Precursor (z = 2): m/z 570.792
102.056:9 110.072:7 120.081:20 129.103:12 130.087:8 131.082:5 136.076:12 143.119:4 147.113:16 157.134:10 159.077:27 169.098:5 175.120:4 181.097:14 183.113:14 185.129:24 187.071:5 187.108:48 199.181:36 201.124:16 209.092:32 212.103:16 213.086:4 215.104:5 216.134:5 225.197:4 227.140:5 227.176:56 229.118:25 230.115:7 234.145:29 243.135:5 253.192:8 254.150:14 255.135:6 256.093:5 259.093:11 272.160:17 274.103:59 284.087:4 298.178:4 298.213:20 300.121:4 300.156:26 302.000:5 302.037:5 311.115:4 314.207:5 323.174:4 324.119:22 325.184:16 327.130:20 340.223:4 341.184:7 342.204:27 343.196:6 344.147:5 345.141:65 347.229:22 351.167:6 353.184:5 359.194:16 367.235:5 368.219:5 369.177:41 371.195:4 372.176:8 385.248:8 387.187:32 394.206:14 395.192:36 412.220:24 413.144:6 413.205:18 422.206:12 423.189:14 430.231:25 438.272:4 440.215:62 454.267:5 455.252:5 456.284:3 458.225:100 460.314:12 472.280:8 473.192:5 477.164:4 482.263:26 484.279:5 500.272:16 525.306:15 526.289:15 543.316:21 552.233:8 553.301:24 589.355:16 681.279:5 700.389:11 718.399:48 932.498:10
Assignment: [-17.0265]-QPDVEEILSK
Match probability: 0.99
Modified residues: cyclisation to pyroglutamate on the N-terminus
Chemical formula: C50H81N11O19
Calculated mass: 1139.5710 Da
Intensity explained: 21%
Bonds covered: 8 of 9
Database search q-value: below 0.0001
Organism: Homo sapiens
Order not fixed by the main ion series: Q1-P2
Peaks accounted for: 102.06 = immonium E, 129.10 = y1-H2O, 130.09 = y1-NH3, 147.11 = y1, 181.10 = a2, 209.09 = b2, 216.13 = y2-H2O, 234.15 = y2, 324.12 = b3, 347.23 = y3, 395.19 = a4, 423.19 = b4, 460.31 = y4, 552.23 = b5, 589.36 = y5, 681.28 = b6, 700.39 = y6-H2O, 718.40 = y6, 932.50 = y8

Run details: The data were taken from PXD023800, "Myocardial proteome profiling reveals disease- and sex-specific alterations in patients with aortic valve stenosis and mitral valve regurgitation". The specimen is from Homo sapiens. Recorded for this sample: run type: pooled QC; method: Q Exactive HF-X, label-free data-dependent acquisition, unfractionated. The protease here was trypsin. Fragmentation used: HCD.